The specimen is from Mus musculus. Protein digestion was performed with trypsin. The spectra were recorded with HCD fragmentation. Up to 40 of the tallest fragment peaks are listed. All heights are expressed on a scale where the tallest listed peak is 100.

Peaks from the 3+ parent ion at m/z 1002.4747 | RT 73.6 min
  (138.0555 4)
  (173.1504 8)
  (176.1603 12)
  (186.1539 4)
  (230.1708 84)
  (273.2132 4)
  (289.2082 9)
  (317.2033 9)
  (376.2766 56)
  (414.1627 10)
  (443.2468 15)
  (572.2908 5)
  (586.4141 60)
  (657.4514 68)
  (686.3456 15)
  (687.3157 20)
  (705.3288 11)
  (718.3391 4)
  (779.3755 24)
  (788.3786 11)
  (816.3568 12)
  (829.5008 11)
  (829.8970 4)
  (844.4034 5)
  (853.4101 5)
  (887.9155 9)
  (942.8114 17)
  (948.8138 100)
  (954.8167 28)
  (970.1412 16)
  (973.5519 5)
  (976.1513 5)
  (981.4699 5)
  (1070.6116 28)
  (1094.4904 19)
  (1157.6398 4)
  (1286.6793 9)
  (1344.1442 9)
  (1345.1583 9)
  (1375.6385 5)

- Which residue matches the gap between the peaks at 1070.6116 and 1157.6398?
  Peak-to-peak difference 87.0282; matches serine (S), residue mass 87.0320.

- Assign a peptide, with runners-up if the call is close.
  [TMT6plex]-SGS[Phospho]EDEM[Oxidation]K[TMT6plex]DADESPGSGDAPLK[TMT6plex] (95%)

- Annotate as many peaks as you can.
  376.2766 y1, 586.4141 y3, 657.4514 y4, 829.5008 y6, 973.5519 y8, 1070.6116 y9, 1157.6398 y10, 1286.6793 y11, 317.2033 b1, 443.2468 b3-H3PO4, 572.2908 b4-H3PO4, 687.3157 b5-H3PO4, 816.3568 b6-H3PO4, 718.3391 b9-H3PO4 2+, 289.2082 a1, 414.1627 int PGSGD, 230.1708 intact tag

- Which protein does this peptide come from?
  Calmegin (Clgn, P52194), residues 580 to 601.

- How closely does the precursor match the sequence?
  m/z calculated: 1002.4682. Resulting error: +6.4 ppm.

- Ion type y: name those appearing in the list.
  y1, y3, y4, y6, y8, y9, y10 and y11.

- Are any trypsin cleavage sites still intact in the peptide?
  1 left uncut: after K8.